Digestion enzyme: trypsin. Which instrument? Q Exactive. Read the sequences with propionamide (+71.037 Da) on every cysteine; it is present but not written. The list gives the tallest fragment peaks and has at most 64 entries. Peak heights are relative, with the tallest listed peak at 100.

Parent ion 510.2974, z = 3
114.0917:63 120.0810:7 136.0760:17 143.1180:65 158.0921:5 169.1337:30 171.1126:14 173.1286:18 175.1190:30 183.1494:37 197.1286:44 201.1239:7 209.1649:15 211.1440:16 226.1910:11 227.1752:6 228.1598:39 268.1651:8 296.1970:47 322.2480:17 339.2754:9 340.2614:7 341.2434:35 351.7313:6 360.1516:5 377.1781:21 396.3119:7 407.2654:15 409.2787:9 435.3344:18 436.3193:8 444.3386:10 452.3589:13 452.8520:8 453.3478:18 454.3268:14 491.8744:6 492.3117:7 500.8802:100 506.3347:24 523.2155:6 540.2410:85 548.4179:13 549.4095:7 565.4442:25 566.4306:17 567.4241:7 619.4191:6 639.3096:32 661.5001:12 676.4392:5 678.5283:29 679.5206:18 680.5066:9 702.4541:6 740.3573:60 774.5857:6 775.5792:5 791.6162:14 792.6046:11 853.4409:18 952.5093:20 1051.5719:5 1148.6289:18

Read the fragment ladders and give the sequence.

Precursor at m/z 510.2974 and 3+, hence neutral mass 1527.870 Da.

Take water plus a proton (19.018) as the start and read the y series from the C-terminus:
y1 175.1190: +156.1012 = R
y3 377.1781: +202.0591 = a gap that fits A + M, or D + S (order open)
y4 540.2410: +163.0629 = Y
y5 639.3096: +99.0686 = V
y6 740.3573: +101.0477 = T
y7 853.4409: +113.0836 = L/I
y8 952.5093: +99.0684 = V
y9 1051.5719: +99.0626 = V
y10 1148.6289: +97.0570 = P
Between the last y ion and the whole peptide (MH+): 380.25 = an unresolved gap

b series, N-terminal end first, starting from the mass of a proton (1.007):
b2 171.1126: +170.1053 = a gap that fits A + V, or G + L/I (order open)
b3 268.1651: +97.0525 = P
b ion 676.4392: +408.2741 = an unresolved gap

The complement of y 1148.6289 lies 113.09 from b 268.1651: L/I

Combined: [170.1053 Da]PLPVVLTVY[202.0591 Da]R. These steps give only the mass of each gap. Each L may be isoleucine.

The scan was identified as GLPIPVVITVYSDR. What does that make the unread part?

Gap 170.1053 -> GL (170.106)
Gap 202.0591 -> SD (202.059)
Its calculated mass is 1527.866 Da, and the precursor gives 1527.870.

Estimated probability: 99%
Fragment assignments: 540.2410 [y(4)], 143.1180 [a(2)], 740.3573 [y(6)], 296.1970 [internal PVV], 639.3096 [y(5)], 175.1190 [y(1)], 506.3347 [internal PIPVV], 377.1781 [y(3)], 952.5093 [y(8)], 1148.6289 [y(10)], 853.4409 [y(7)], 136.0760 [immonium Y], 407.2654 [internal PIPV], 171.1126 [b(2)], 409.2787 [internal IPVV], 268.1651 [b(3)], 523.2155 [y(4)-NH3], 619.4191 [internal PIPVVI], 360.1516 [y(3)-NH3], 1051.5719 [y(9)], 158.0921 [y(1)-NH3], 676.4392 [b(7)]